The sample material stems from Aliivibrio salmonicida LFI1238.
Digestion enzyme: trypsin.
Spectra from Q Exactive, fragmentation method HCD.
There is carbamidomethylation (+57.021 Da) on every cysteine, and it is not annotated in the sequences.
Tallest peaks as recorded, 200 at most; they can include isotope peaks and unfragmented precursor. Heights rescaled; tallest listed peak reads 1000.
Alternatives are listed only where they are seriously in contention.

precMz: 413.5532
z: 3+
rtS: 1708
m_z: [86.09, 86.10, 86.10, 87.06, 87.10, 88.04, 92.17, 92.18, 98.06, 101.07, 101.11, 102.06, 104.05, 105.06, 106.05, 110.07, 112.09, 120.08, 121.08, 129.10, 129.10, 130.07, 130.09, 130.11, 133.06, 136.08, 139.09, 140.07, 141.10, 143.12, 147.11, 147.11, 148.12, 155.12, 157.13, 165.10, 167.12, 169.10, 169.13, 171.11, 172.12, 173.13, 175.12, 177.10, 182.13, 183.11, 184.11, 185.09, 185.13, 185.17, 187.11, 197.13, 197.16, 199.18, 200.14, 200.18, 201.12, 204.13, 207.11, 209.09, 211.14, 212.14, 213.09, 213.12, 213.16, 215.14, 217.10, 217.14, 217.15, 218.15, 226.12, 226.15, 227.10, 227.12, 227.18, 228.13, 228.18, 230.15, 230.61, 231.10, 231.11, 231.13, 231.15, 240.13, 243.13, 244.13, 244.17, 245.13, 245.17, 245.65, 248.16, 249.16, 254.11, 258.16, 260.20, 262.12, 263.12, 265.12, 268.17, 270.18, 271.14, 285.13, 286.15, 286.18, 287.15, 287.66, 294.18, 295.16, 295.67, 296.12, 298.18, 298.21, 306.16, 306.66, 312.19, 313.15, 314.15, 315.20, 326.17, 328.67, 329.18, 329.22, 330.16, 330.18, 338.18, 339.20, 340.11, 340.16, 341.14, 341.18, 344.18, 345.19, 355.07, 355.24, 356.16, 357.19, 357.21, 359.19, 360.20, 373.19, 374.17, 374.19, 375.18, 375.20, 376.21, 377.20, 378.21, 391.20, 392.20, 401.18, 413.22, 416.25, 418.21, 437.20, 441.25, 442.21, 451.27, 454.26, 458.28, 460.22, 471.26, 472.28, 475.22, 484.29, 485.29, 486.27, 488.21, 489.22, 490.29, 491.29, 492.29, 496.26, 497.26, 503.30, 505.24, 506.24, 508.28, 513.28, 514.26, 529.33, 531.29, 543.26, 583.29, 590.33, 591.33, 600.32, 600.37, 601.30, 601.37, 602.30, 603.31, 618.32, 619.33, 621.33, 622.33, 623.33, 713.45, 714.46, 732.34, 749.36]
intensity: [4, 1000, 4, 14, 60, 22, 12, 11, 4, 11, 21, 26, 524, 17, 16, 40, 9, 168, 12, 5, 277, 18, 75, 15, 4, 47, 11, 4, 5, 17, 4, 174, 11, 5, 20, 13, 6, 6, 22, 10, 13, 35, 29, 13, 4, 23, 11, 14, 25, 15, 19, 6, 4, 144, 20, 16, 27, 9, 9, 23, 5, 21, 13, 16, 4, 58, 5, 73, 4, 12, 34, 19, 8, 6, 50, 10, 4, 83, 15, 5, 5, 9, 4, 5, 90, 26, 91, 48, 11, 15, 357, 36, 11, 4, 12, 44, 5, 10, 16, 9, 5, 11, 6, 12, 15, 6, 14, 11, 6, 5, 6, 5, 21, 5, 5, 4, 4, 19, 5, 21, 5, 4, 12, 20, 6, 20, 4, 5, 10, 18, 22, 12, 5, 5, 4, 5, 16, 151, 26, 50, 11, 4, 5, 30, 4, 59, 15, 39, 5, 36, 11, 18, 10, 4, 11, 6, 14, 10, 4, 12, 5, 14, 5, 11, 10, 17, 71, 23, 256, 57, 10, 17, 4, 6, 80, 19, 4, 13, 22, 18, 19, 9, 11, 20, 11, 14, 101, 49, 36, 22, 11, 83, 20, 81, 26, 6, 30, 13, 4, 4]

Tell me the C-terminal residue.
Lysine, symbol K.

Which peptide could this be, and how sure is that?
DKFNLMLETK [secure, 99%]

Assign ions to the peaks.
86.10: imm. L/I
87.06: imm. N
87.10: imm. L/I isotope
88.04: a1
101.11: imm. K
102.06: imm. E
104.05: imm. M
105.06: imm. M isotope
120.08: imm. F
121.08: imm. F isotope
129.10: y1-18
130.09: y1-17
130.11: y1-18 isotope
147.11: y1
148.12: y1 isotope
200.14: int NL-28
213.09: int ET-18
215.14: int LE-28
217.14: int LM-28
226.12: b2-18
227.10: b2-17
227.12: b2-18 isotope
228.13: int NL
230.15: y2-18
231.10: int ET
231.13: y2-17
243.13: int LE
244.13: b2
245.13: int LM
245.65: y4^2
248.16: y2
249.16: y2 isotope
262.12: int FN
263.12: int FN isotope
326.17: int LET-18
344.18: int LET
359.19: y3-18
360.20: y3-18 isotope
373.19: b3-18
374.17: b3-17
374.19: b3-18 isotope
375.18: b3-17 isotope
375.20: int FNL
376.21: int FNL isotope
377.20: y3
378.21: y3 isotope
391.20: b3
392.20: b3 isotope
472.28: y4-18
475.22: int MLET
488.21: b4-17
489.22: b4-17 isotope
490.29: y4
491.29: y4 isotope
492.29: y4 2nd isotope
503.30: int KFNL
505.24: b4
506.24: int FNLM
590.33: a5
591.33: a5 isotope
600.32: b5-18
601.30: b5-17
602.30: b5-17 isotope
603.31: b5-17 2nd isotope
618.32: b5
619.33: b5 isotope
621.33: y5
622.33: y5 isotope
623.33: y5 2nd isotope
732.34: b6-17
749.36: b6
Probably mixed in: ILAITAPK/2 at m/z 413.77, with b2 227.18, y2 244.17, b3 298.21, y3 315.20, y4 416.25, y5 529.33, y6 600.37, y7 713.45